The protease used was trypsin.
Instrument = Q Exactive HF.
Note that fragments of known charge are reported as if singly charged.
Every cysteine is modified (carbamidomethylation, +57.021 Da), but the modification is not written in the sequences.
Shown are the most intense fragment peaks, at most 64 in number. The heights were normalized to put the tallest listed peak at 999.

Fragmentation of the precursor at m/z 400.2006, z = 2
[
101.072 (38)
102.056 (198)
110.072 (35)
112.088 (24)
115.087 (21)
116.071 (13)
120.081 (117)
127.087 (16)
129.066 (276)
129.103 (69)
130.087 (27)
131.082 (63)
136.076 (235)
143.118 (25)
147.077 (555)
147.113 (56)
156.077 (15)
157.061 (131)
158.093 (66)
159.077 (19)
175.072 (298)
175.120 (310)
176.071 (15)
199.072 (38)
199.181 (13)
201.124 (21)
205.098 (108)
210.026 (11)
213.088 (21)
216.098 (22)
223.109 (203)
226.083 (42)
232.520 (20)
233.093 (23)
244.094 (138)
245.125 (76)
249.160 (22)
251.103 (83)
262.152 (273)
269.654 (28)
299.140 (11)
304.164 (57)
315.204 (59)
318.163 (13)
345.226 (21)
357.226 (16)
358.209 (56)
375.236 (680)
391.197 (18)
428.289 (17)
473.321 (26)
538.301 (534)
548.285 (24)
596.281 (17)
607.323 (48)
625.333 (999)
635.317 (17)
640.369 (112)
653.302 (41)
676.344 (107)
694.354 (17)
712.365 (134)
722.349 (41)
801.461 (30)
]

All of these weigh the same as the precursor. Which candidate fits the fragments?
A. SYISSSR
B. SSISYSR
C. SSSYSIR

Answer: C
Series b and y, matched ions: 4 for A, 5 for B and 7 for C.

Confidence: high
Peaks accounted for:
y(1)	175.12
y(3)	375.24
y(4)	538.30
y(4)^2	269.65
y(5)	625.33
y(6)	712.37
b(2)	175.07
y(1)-17	158.09
y(3)-18	357.23
y(3)-17	358.21
y(5)-18	607.32
y(5)-18^2	304.16
y(6)-18	694.35
b(2)-18	157.06
b(3)-18	244.09
a(2)	147.08
precursor-18^2	391.20
internal SI	201.12
internal SY-28	223.11
internal SY-18	233.09
internal SY	251.10
immonium R-17	112.09
immonium Y	136.08